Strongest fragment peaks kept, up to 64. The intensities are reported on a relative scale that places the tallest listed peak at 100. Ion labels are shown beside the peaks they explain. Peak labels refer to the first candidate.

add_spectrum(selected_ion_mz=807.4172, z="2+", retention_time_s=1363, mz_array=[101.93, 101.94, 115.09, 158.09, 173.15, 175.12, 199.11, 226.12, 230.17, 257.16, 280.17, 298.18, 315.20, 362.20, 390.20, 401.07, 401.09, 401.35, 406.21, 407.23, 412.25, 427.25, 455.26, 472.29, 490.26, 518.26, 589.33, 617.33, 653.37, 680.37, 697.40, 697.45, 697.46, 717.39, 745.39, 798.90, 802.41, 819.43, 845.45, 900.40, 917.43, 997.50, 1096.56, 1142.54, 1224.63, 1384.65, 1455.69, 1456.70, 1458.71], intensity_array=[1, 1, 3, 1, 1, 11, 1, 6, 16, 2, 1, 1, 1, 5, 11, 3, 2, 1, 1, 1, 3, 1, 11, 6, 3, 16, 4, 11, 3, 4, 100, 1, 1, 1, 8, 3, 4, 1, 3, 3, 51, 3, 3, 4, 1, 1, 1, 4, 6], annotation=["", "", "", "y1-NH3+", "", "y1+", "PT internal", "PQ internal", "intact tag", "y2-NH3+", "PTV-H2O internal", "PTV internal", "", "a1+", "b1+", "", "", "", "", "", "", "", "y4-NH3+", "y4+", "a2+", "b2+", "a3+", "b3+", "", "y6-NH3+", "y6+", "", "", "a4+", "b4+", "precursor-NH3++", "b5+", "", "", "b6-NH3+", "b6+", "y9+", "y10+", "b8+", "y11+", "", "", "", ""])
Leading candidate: [TMT6plex]-C[Carbamidomethyl]QVQGDPQPTVR
Reliability: confident
Chemical formula: C64[13C]4H113N20[15N]O22S
Calculated mass: 1612.8194 Da
Error: +0.3 ppm
Neutral mass: 1612.820 Da

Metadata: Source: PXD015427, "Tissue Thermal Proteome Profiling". Species of origin: Rattus norvegicus. The proteins underwent trypsin digestion. Fragment spectra were generated by HCD and measured on Q Exactive.